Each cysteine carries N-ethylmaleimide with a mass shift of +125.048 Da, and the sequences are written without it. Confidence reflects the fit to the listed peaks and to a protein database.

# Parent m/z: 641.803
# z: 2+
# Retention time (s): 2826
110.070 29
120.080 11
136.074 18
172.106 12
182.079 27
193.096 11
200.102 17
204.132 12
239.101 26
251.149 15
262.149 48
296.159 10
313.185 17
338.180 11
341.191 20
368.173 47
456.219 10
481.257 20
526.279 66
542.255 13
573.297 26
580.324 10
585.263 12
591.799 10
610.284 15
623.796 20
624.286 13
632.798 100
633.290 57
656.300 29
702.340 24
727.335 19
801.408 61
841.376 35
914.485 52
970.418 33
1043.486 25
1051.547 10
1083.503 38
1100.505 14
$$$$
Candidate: QALENAAEDHGK
Certainty: 99%
Not ruled out: none close
Molecular formula: C52H83N17O21
Explained intensity: 46%
Bonds covered: 9 of 11
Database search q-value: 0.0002
Precursor neutral mass: 1281.591 Da
Cleavage: one end was not made by the enzyme
Fragment annotation: {"y(2)": 204.13, "y(3)": 341.19, "y(4)": 456.22, "y(5)": 585.26, "y(6)": 656.30, "y(7)": 727.34, "y(8)": 841.38, "y(9)": 970.42, "y(10)": 1083.50, "y(10)²⁺": 542.26, "b(2)": 200.10, "b(3)": 313.19, "b(3)-NH3": 296.16, "b(6)-NH3": 610.28, "a(2)": 172.11, "precursor-H2O²⁺": 632.80, "precursor-NH3²⁺": 633.29, "immonium H": 110.07}

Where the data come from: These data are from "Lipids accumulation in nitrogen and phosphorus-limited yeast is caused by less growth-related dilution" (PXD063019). Species in the dataset: Yarrowia lipolytica and Rhodotorula toruloides. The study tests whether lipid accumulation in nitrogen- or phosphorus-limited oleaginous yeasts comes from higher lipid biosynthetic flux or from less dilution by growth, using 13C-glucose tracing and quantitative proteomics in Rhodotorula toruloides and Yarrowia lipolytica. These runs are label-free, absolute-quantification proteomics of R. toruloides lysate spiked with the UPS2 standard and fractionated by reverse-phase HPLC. Sample conditions: strain: IFO0880; material: cells; method: label-free data-dependent acquisition, Orbitrap Fusion Lumos. Peptides were produced with trypsin as the protease. Frag. method: HCD.